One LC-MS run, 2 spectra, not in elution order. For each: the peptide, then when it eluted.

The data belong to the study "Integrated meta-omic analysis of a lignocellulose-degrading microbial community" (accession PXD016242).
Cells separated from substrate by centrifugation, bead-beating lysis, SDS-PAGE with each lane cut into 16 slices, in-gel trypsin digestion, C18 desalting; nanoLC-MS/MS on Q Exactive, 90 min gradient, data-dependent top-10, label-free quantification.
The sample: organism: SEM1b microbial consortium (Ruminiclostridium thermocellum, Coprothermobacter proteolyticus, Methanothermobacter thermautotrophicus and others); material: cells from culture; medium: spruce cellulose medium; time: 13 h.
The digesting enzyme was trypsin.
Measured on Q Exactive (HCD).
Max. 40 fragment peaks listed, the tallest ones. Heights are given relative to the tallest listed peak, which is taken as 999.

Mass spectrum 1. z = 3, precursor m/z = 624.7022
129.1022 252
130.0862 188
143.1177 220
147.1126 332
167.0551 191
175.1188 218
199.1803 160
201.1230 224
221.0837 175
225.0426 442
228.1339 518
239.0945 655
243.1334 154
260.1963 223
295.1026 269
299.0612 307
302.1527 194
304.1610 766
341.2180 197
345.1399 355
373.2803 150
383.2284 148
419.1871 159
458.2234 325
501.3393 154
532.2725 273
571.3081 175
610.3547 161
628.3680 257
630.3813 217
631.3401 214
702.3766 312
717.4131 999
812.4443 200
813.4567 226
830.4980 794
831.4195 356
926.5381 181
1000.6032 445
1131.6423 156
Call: VQLSTVLMGIISQ[Deamidated]QLIK - high
Assignments: y_1 = 147.1126, y_2 = 260.1963, y_3 = 373.2803, y_4 = 501.3393, y_5 = 630.3813, y_6 = 717.4131, y_7 = 830.4980, y_9 = 1000.6032, y_10 = 1131.6423, b_2 = 228.1339, b_3 = 341.2180, b_6 = 628.3680, y_1-H2O = 129.1022, y_1-NH3 = 130.0862, b_6-H2O = 610.3547, internal LS = 201.1230, internal LMG = 302.1527, internal SQ[Deamidated]Q = 345.1399, internal ISQ[Deamidated]Q = 458.2234
RT: 67.2 min

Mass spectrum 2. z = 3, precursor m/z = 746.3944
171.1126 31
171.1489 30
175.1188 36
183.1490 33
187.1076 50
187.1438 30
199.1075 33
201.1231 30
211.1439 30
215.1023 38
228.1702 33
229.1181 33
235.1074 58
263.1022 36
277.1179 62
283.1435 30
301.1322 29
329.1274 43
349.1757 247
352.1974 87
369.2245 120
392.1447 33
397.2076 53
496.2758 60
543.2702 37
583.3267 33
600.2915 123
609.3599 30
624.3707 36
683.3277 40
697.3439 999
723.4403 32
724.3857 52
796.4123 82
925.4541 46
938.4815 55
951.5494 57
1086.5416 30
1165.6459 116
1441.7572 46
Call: VKPLGEVIDVDFEVPGC[Propionamide]PPR - high
Assignments: y_1 = 175.1188, y_3 = 369.2245, y_4 = 543.2702, y_5 = 600.2915, y_6 = 697.3439, y_6(2+) = 349.1757, y_7 = 796.4123, y_8 = 925.4541, b_2 = 228.1702, b_6 = 624.3707, b_7 = 723.4403, b_9 = 951.5494, b_11 = 1165.6459, b_11(2+) = 583.3267, b_13 = 1441.7572, y_3-NH3 = 352.1974, b_2-NH3 = 211.1439, internal LG = 171.1126, internal DV-CO = 187.1076, internal EV-CO = 201.1231, internal DV = 215.1023, internal EV = 229.1181, internal DF-CO = 235.1074, internal DF = 263.1022, internal FE = 277.1179, internal PGC[Propionamide] = 329.1274, internal DFE = 392.1447, internal PLGE = 397.2076, internal PLGEV = 496.2758, internal PLGEVI = 609.3599
RT: 38.9 min